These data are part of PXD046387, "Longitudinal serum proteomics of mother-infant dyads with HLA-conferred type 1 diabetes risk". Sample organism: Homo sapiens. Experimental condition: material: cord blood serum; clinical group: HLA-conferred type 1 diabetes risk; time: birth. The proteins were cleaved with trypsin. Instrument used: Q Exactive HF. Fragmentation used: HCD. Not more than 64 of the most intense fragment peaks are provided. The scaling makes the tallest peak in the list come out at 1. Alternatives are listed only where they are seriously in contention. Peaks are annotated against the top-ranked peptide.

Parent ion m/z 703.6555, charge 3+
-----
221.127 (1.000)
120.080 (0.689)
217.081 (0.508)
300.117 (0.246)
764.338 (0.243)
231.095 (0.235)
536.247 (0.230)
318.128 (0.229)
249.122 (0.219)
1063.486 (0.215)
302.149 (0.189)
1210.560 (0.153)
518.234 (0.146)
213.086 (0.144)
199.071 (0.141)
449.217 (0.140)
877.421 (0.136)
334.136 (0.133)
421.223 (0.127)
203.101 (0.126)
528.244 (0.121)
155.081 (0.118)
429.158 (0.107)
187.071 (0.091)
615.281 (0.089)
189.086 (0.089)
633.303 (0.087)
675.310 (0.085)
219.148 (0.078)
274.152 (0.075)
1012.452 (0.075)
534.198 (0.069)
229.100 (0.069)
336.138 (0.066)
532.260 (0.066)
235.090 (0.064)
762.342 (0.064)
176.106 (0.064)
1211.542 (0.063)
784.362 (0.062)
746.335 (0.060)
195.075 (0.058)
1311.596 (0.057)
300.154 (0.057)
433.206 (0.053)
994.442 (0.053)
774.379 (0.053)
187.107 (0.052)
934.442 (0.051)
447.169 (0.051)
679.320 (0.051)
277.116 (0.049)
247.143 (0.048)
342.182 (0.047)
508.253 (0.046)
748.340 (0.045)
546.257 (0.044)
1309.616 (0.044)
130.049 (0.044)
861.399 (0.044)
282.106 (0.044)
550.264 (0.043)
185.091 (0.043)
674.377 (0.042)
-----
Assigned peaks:
- Imm-F, 120.080
- internal-PG, 155.081
- internal-SP, 185.091
- internal-GE, 187.071
- internal-VS, 187.107
- internal-ET-CO, 203.101
- internal-ET-H2O, 213.086
- y2-H2O, 217.081
- internal-FV-CO, 219.148
- a2, 221.127
- internal-PM, 229.100
- internal-ET, 231.095
- y2, 235.090
- internal-FV, 247.143
- b2, 249.122
- internal-EF, 277.116
- internal-LGE, 300.154
- internal-FPG, 302.149
- y3-H2O, 318.128
- internal-GEF, 334.136
- y3, 336.138
- internal-PML, 342.182
- internal-GEFV, 433.206
- y4-H2O, 447.169
- internal-FPGF, 449.217
- internal-PMLGE, 528.244
- y5-H2O, 534.198
- internal-PGFFS, 536.247
- b5, 550.264
- internal-PGFFSP, 633.303
- internal-PMLGEF, 675.310
- b6-H2O, 679.320
- b7, 784.362
- b9-H2O, 994.442
- b9, 1012.452
- b12, 1311.596
Best match: TFPGFFSPMLGEFVSETES, 90%
Molecular formula: C98H137N19O31S
Theoretical neutral mass: 2107.9449 Da
Intensity explained: 68%
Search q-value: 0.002
From protein: Fibrinogen alpha chain (FGA, P02671)
Residues: 528-546
Specificity: one end was not made by the enzyme
Order not shown by the fragments: T1-F2, P3-F5, F6-S7, P8-M9, L10-E12, F13-E16, E18-S19